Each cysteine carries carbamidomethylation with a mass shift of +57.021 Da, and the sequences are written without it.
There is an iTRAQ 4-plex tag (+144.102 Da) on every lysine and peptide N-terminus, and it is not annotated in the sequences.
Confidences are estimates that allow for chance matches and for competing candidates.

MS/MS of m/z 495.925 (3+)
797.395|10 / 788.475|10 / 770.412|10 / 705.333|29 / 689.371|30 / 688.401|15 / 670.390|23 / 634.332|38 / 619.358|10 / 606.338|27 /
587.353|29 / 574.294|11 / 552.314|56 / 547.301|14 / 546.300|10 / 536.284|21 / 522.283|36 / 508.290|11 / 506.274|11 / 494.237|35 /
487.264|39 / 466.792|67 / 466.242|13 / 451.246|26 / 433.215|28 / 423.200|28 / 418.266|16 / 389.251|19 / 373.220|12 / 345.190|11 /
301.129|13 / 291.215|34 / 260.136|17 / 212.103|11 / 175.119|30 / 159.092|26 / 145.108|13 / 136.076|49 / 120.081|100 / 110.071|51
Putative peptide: LDNFYHYLTR
Confidence: almost certain, 98%
Elemental formula: C67[13C]3H100N17[15N]O18; Monoisotopic mass: 1484.7534 Da; Explained intensity: 48%; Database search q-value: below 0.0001; Protein match: Tetratricopeptide repeat protein 29 (Ttc29, Q80VM3); Observed mass: 1484.753 Da; Order taken from the database: L1-D2, L8-T9
Peak annotations: H immonium (110.07); F immonium (120.08); Y immonium (136.08); cleaved tag (145.11); y1 (175.12); int. YH (301.13); y5^2+ (345.19); b2 (373.22); y3 (389.25); b3 (487.26); y4 (552.31); a4 (606.34); b4 (634.33); y5 (689.37); b5 (797.40)

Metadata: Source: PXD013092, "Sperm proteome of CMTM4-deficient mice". The sample was taken from Mus musculus. The sample: material: sperm; itraq mix: Cmtm4 knockout and wild type. Cleavage enzyme: trypsin. Mass spectrometer used: Q Exactive.